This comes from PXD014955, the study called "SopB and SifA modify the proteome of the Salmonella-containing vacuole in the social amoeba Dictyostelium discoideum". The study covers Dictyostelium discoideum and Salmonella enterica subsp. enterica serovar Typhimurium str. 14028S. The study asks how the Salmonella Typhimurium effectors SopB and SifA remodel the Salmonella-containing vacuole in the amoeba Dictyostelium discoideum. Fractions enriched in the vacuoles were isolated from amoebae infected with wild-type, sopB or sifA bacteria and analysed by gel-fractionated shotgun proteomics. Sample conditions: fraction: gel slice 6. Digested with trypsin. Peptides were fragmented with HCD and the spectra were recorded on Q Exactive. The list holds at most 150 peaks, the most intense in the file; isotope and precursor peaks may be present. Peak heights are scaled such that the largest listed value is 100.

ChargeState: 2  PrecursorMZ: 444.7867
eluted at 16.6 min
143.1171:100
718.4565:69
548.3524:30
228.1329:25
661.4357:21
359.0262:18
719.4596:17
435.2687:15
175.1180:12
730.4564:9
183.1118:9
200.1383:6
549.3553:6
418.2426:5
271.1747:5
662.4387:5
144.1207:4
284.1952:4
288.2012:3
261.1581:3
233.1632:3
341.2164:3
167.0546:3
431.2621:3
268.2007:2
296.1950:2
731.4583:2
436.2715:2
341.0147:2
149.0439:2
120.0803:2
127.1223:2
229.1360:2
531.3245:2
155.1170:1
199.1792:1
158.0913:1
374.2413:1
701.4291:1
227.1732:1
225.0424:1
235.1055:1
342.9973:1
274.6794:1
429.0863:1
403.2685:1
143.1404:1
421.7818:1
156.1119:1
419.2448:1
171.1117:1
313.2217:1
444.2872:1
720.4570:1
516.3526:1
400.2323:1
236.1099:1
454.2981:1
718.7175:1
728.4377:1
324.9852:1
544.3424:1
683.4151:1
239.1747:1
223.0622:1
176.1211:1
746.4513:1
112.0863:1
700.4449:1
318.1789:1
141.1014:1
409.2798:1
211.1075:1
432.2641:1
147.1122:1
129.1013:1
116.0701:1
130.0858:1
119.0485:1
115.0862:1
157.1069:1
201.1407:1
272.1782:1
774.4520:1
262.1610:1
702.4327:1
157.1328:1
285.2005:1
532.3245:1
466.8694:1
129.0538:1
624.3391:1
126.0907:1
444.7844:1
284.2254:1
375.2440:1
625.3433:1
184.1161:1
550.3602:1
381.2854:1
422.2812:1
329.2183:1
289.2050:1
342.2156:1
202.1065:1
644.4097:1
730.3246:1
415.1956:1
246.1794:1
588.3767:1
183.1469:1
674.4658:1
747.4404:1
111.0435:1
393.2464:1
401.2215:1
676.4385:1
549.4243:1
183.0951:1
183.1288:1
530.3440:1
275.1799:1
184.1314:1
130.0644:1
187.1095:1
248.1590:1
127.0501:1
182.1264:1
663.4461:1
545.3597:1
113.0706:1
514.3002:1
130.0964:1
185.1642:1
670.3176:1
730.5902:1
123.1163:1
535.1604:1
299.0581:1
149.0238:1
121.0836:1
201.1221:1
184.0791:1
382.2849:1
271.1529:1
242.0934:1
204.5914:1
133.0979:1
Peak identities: 112.0863 Imm-R-NH3; 120.0803 Imm-F; 121.0836 Imm-F iso1; 143.1171 a(1); 144.1207 a(1) iso1; 157.1069 y(1)-H2O; 158.0913 y(1)-NH3; 171.1117 b(1); 175.1180 y(1); 176.1211 y(1) iso1; 199.1792 int(II-CO); 200.1383 a(2); 201.1407 a(2) iso1; 227.1732 int(II); 228.1329 b(2); 229.1360 b(2) iso1; 233.1632 int(IF-CO); 261.1581 int(IF); 262.1610 int(IF) iso1; 271.1747 y(2)-NH3; 272.1782 y(2)-NH3 iso1; 274.6794 y(4)^2+; 275.1799 y(4)^2+ iso1; 284.1952 int(GII); 285.2005 int(GII) iso1; 288.2012 y(2); 289.2050 y(2) iso1; 313.2217 a(3); 341.2164 b(3); 374.2413 int(IIF); 375.2440 int(IIF) iso1; 418.2426 y(3)-NH3; 419.2448 y(3)-NH3 iso1; 431.2621 int(GIIF); 432.2641 int(GIIF) iso1; 435.2687 y(3); 436.2715 y(3) iso1; 444.7844 precursor^2+; 454.2981 b(4); 530.3440 y(4)-H2O; 531.3245 y(4)-NH3; 532.3245 y(4)-NH3 iso1; 548.3524 y(4); 549.3553 y(4) iso1; 550.3602 y(4) iso2; 644.4097 y(5)-NH3; 661.4357 y(5); 662.4387 y(5) iso1; 663.4461 y(5) iso2; 701.4291 y(6)-NH3; 702.4327 y(6)-NH3 iso1; 718.4565 y(6); 719.4596 y(6) iso1; 720.4570 y(6) iso2
Call: (+57.02)-IGIIFIR - 85%
Elemental formula: C43H73N11O9
Monoisotopic mass: 887.5593 Da
Precursor error: -0.5 ppm
Explained intensity: 82%
Bond coverage: 6 of 6
Organism: Dictyostelium discoideum
Residues whose order the peaks leave open: none